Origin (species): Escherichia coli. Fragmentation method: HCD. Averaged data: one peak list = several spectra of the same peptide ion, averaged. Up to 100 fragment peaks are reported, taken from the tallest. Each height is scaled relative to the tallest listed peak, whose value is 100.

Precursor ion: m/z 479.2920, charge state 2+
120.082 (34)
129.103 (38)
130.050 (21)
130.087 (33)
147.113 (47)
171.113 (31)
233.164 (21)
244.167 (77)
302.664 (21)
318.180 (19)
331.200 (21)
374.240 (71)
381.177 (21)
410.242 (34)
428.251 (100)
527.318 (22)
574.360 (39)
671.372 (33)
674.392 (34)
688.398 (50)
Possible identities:
  LGLFVPSPK | confident, 99%
Elemental formula: C47H76N10O11; Monoisotopic mass: 956.5695 Da; Explained intensity: 64%; Bond coverage: 7 of 8
Assignments: imm. F = 120.082 | y1-H2O = 129.103 | y1-NH3 = 130.087 | y1 = 147.113 | b2 = 171.113 | y2 = 244.167 | internal GLF = 318.180 | y3 = 331.200 | y4-H2O = 410.242 | y4 = 428.251 | y5 = 527.318 | y6 = 674.392